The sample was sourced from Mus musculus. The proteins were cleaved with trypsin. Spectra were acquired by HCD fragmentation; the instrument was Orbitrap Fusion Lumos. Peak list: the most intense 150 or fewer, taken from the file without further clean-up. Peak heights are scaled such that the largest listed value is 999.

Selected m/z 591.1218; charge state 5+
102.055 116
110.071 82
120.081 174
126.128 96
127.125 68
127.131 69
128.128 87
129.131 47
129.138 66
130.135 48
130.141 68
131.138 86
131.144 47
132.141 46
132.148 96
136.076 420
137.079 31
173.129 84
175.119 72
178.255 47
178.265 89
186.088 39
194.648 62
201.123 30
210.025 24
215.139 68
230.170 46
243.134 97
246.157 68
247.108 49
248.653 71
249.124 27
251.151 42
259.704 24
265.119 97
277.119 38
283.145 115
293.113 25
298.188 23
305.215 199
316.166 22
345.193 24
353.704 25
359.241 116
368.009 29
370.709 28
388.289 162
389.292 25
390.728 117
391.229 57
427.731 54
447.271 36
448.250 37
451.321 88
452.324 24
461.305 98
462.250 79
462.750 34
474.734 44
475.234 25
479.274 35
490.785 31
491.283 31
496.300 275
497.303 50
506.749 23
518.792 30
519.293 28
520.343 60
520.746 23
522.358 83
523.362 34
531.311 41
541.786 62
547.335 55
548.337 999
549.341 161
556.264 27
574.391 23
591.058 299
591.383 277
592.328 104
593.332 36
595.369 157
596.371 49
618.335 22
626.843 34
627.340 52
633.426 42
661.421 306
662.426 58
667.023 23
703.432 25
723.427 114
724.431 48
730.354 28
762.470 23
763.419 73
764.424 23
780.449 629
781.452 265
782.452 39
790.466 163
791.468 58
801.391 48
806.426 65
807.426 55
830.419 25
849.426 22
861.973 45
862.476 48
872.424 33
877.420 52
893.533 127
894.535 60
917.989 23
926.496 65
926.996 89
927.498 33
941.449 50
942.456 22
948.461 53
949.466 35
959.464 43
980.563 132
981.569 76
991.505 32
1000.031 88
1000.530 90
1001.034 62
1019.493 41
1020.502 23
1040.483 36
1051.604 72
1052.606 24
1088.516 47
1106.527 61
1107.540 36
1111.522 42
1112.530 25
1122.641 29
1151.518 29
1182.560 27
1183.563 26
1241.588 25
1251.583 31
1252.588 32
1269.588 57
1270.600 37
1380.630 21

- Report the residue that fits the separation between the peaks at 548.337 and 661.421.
  The gap comes to 113.084. The residue that fits is leucine or isoleucine (L/I), residue mass 113.084.

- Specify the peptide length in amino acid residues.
  23 residues long.

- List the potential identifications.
  DK(tmtpro)LEYFEERPFAAASIGQVHLAR - 99%

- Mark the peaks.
  548.337 is b2, 780.449 is y7, 136.076 is Y immonium, 661.421 is b3, 496.300 is y4, 781.452 is y7 isotope, 305.215 is cleaved tag, 120.081 is F immonium, 790.466 is b4, 549.341 is b2 isotope, 595.369 is y5, 980.563 is y9, 893.533 is y8, 390.728 is y7++, 102.055 is E immonium, 359.241 is y3, 723.427 is y6, 265.119 is internal-EY-CO, 243.134 is internal-LE, 132.148 is reporter, 126.128 is reporter, 1000.530 is y18++ isotope, 926.996 is y17++ isotope, 1000.031 is y18++, 128.128 is reporter, 131.138 is reporter, 173.129 is internal-SI-CO, 110.071 is H immonium, 981.569 is y9 isotope, 763.419 is y7-NH3, 175.119 is y1, 1051.604 is y10, 248.653 is y4++, 127.131 is reporter, 130.141 is reporter, 246.157 is y2, 215.139 is internal-LE-CO, 127.125 is reporter, 129.138 is reporter, 806.426 is b10++, 926.496 is y17++, 1001.034 is y18++ 2nd isotope, 520.343 is a2, 894.535 is y8 isotope, 662.426 is b3 isotope, 791.468 is b4 isotope, 391.229 is y7++ isotope, 497.303 is y4 isotope, 596.371 is y5 isotope, 130.135 is reporter, 862.476 is y16++ isotope, 724.431 is y6 isotope, 129.131 is reporter, 131.144 is reporter, 132.141 is reporter, 861.973 is y16++, 633.426 is a3, 251.151 is internal-HL, 531.311 is b2-NH3, 782.452 is y7 2nd isotope, 186.088 is internal-GQ, 277.119 is internal-FE, 447.271 is y8++, 479.274 is y4-NH3, 927.498 is y17++ 2nd isotope, 490.785 is y9++, 137.079 is Y immonium isotope, 491.283 is y9++ isotope, 201.123 is internal-SI, 1122.641 is y11, 249.124 is internal-FE-CO, 293.113 is internal-EY, 353.704 is y6-NH3++, 1052.606 is y10 isotope, 667.023 is y18+++, 298.188 is y5++, 762.470 is a4, 764.424 is y7-NH3 isotope, 917.989 is y17-NH3++, 316.166 is internal-PFA

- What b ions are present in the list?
  b2, b3, b4 and b10.